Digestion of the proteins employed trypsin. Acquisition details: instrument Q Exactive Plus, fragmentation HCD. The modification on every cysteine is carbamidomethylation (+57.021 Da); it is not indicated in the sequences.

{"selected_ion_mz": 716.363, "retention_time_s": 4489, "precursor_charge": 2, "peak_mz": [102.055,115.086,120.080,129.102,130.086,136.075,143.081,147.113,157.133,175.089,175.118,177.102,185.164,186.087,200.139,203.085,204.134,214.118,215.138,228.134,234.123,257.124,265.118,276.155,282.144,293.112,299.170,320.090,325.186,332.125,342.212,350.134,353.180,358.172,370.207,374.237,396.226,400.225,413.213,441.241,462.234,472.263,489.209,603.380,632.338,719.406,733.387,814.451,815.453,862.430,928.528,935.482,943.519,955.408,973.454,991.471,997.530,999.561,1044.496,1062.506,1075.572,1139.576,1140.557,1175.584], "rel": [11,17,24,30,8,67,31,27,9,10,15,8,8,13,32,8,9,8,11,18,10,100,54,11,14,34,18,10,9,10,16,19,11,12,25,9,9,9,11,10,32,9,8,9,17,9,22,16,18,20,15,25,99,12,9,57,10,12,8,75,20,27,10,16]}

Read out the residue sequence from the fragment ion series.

The neutral mass is 1430.711 Da for the 2+ precursor at m/z 716.363.

y ladder, read from the C-terminal end, beginning with water plus a proton (19.018):
y1 147.113: +128.095 = K
y2 276.155: +129.042 = E
y3 462.234: +186.079 = W
y5 632.338: +170.104 = maybe A + V, or G + L/I; order not shown
y6 733.387: +101.049 = T
y7 862.430: +129.043 = E
y8 991.471: +129.041 = E
y9 1062.506: +71.035 = A
y10 1175.584: +113.078 = L/I
Last y ion to MH+: 256.13 = maybe K + Q, or Q + Q; order not shown

For the b series, read from the N-terminus and start from a proton (1.007):
b2 143.081: +142.074 = possibly A + A
b3 257.124: +114.043 = N
b4 370.207: +113.083 = L/I
b5 441.241: +71.034 = A

From these steps alone: <142.074>NLAEET<170.104>WEK. Mass does not tell L from I, so L stands for either.

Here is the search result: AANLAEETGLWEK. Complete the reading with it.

142.074 = AA (calculated 142.074)
170.104 = GL (calculated 170.106)
The whole peptide comes to 1430.704 Da, against 1430.711 measured.

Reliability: 0.90
Ions assigned: 102.055 [E immonium], 115.086 [a2], 129.102 [y1-H2O], 130.086 [y1-NH3], 143.081 [b2], 147.113 [y1], 257.124 [b3], 276.155 [y2], 299.170 [int ANL], 342.212 [a4], 353.180 [b4-NH3], 370.207 [b4], 441.241 [b5], 462.234 [y3], 632.338 [y5], 733.387 [y6], 862.430 [y7], 973.454 [y8-H2O], 991.471 [y8], 1044.496 [y9-H2O], 1062.506 [y9], 1175.584 [y10]